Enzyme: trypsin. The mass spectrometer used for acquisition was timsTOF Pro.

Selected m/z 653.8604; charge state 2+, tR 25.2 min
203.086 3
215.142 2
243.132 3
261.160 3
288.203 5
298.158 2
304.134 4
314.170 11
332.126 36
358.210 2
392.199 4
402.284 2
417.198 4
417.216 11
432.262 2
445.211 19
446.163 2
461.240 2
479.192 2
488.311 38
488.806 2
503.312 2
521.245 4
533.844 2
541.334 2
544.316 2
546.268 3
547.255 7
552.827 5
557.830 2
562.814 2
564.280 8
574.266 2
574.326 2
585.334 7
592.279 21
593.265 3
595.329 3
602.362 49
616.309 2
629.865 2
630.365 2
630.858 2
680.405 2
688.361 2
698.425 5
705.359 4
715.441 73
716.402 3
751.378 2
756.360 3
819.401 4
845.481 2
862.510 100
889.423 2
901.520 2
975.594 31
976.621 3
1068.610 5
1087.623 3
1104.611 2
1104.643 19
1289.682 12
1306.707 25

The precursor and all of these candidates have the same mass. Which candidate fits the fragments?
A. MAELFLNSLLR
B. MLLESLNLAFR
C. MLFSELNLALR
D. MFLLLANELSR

A fits best.

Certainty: confident
Fragment matches:
* 288.203 = y2
* 488.311 = y4
* 602.362 = y5
* 715.441 = y6
* 862.510 = y7
* 975.594 = y8
* 1104.643 = y9
* 552.827 = y9²⁺
* 203.086 = b2
* 332.126 = b3
* 445.211 = b4
* 592.279 = b5
* 705.359 = b6
* 819.401 = b7
* 585.334 = y5-NH3
* 698.425 = y6-NH3
* 845.481 = y7-NH3
* 1087.623 = y9-NH3
* 544.316 = y9-NH3²⁺
* 574.266 = b5-H2O
* 889.423 = b8-NH3
* 304.134 = a3
* 417.216 = a4
* 564.280 = a5
* 1306.707 = parent
* 243.132 = int(EL)
* 261.160 = int(LF)
* 314.170 = int(AEL)
* 461.240 = int(AELF)